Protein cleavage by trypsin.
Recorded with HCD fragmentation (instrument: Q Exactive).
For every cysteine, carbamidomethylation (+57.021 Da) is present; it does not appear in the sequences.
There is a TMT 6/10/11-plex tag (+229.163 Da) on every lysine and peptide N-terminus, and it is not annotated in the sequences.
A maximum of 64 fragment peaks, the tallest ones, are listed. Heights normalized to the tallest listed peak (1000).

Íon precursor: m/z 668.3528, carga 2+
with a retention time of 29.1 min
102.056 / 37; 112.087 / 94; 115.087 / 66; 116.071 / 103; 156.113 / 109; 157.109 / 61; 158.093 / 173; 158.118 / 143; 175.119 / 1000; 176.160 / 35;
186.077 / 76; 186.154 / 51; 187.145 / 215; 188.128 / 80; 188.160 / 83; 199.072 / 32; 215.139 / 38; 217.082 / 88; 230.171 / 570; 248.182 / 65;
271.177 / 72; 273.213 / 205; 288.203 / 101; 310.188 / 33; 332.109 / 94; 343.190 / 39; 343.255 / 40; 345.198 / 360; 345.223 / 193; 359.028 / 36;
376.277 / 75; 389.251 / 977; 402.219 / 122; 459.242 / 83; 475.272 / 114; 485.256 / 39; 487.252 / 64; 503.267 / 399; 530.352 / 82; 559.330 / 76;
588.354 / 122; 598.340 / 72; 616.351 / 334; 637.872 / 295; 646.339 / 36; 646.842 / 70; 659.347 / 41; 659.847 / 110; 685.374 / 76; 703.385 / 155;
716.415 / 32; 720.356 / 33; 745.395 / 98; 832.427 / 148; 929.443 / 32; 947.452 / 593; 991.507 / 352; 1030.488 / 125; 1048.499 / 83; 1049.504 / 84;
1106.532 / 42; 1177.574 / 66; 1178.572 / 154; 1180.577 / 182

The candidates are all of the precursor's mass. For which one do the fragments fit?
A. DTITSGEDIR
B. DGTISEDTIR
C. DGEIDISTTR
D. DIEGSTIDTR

B: DGTISEDTIR.

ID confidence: 99%
Identified fragments: {"175.119": "y(1)", "389.251": "y(3)", "947.452": "b(7)", "230.171": "intact tag", "503.267": "b(3)", "345.198": "b(1)", "991.507": "y(9)", "616.351": "b(4)", "187.145": "TI-CO internal", "158.093": "y(1)-NH3", "703.385": "b(5)", "832.427": "b(6)", "1030.488": "b(8)-H2O", "402.219": "b(2)", "588.354": "a(4)", "475.272": "a(3)", "288.203": "y(2)", "332.109": "SED internal", "112.087": "R-NH3 immonium", "217.082": "SE internal", "1049.504": "b(8) isotope", "1048.499": "b(8)", "685.374": "b(5)-H2O", "271.177": "y(2)-NH3", "598.340": "b(4)-H2O", "487.252": "y(4)-NH3", "157.109": "y(1)-H2O", "659.347": "prec-H2O++", "485.256": "b(3)-H2O", "215.139": "TI internal", "102.056": "E immonium", "720.356": "y(6)", "929.443": "b(7)-H2O", "199.072": "SE-H2O internal"}